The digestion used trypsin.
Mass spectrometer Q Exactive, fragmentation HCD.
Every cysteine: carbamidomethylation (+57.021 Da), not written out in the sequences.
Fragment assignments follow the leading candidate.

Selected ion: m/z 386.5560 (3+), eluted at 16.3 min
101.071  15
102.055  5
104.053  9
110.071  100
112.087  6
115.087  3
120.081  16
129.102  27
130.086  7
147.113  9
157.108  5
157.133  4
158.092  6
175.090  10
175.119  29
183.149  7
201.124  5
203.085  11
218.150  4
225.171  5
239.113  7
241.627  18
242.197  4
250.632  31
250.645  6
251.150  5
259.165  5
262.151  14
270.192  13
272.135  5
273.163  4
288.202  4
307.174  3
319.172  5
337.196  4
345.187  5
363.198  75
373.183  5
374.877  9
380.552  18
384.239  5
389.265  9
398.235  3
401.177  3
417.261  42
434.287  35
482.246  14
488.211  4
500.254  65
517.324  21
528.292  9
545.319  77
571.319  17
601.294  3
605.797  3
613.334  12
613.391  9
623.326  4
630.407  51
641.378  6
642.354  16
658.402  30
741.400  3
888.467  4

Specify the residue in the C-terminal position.
Arginine, symbol R.

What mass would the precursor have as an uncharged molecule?
Multiplying (m/z − 1.00728) by 3 gives a neutral mass of 1156.646 Da.

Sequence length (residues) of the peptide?
Number of residues: 9.

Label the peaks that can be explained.
ion	m/z
imm Q	101.071
imm H	110.071
imm R-NH3	112.087
imm F	120.081
y1-H2O	157.108
y1-NH3	158.092
y1	175.119
internal-HT	239.113
y4-H2O²⁺	241.627
a2	242.197
y4²⁺	250.632
internal-IH	251.150
y2	262.151
b2	270.192
b4²⁺	273.163
y5²⁺	307.174
y3-H2O	345.187
y3	363.198
prec-H2O³⁺	380.552
a3	389.265
b6²⁺	398.235
b3	417.261
y4-H2O	482.246
y4	500.254
a4	517.324
b4-NH3	528.292
b4	545.319
a5	630.407
b5-NH3	641.378
b5	658.402
y6	741.400
y7	888.467

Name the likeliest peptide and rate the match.
1) RIFQIHTSR (99%)

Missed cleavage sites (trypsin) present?
The missed-cleavage count is 1, with no cut after R1.

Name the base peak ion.
m/z: 110.071 | Ion: imm H | Description: the immonium ion of histidine

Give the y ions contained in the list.
y1, y2, y3, y4, y5, y6 and y7.